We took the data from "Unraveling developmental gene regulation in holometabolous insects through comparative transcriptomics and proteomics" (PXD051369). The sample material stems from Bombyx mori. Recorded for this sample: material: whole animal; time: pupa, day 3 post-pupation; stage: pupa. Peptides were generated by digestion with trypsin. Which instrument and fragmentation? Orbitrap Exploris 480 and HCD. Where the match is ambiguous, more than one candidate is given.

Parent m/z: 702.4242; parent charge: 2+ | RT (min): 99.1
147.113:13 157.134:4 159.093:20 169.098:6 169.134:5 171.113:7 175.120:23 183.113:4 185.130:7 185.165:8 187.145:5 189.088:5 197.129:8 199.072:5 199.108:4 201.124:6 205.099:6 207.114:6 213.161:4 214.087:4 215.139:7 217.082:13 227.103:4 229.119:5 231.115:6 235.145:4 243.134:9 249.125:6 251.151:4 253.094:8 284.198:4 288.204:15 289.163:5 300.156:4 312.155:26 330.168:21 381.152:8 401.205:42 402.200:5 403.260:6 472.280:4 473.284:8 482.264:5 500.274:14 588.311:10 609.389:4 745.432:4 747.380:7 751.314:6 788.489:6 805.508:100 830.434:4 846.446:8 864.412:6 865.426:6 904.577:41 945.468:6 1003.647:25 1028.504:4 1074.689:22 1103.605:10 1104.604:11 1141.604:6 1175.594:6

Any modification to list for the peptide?
The answer is no.

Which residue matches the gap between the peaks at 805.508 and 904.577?
Observed difference: 99.069. Matching residue: valine (V). Residue mass: 99.068.

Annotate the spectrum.
157.134 = internal-IA-CO, 169.134 = internal-VP-CO, 171.113 = internal-AV, 175.120 = y1, 185.130 = internal-IA, 185.165 = internal-VL-CO, 187.145 = internal-TI-CO, 189.088 = a2, 197.129 = internal-VP, 199.072 = b2-H2O, 213.161 = internal-VL, 215.139 = internal-TI, 217.082 = b2, 251.151 = internal-LH, 284.198 = internal-IAV, 312.155 = b3-H2O, 330.168 = b3, 401.205 = b4, 403.260 = y7²⁺, 472.280 = a5, 482.264 = b5-H2O, 500.274 = b5, 609.389 = y5, 788.489 = y7-NH3, 805.508 = y7, 904.577 = y8, 1003.647 = y9, 1074.689 = y10

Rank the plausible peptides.
DTIAVVPVLALHR
Match confidence: 98%

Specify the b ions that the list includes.
b2, b3, b4 and b5.

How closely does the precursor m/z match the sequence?
m/z calculated: 702.4221. Resulting error: +3.0 ppm.